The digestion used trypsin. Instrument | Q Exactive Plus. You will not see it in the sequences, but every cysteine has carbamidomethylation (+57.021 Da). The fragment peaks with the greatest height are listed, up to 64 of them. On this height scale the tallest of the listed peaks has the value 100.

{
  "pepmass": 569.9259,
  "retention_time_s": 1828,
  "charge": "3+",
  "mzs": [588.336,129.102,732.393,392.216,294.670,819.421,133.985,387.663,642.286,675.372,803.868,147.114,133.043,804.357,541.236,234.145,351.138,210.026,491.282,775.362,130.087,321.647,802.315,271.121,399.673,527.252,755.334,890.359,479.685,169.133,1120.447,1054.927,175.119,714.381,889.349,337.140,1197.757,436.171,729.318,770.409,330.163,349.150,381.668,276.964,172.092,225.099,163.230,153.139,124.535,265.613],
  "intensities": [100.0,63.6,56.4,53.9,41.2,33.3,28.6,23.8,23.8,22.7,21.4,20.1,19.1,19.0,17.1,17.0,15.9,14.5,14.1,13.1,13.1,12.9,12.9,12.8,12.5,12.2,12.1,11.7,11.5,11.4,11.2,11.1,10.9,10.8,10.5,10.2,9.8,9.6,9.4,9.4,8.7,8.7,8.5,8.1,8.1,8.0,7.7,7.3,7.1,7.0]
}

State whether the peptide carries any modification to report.
No, none to report.

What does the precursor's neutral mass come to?
By the relation M = (m/z − 1.00728) × 3, M is 1706.756 Da.

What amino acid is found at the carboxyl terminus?
Lysine (K)

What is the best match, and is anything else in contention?
TPDRGDCSSGSPVGTSK, near certain

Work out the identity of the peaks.
147.114 y1 | 234.145 y2 | 392.216 y4 | 491.282 y5 | 588.336 y6 | 294.670 y6++ | 675.372 y7 | 732.393 y8 | 819.421 y9 | 755.334 y15++ | 803.868 y16++ | 527.252 b5 | 642.286 b6 | 321.647 b6++ | 802.315 b7 | 889.349 b8 | 1120.447 b11 | 129.102 y1-H2O | 130.087 y1-NH3 | 714.381 y8-H2O | 436.171 b8-H2O++ | 479.685 b9-H2O++ | 541.236 int. PDRGD | 133.043 C(cam) immonium | 890.359 b8 M+1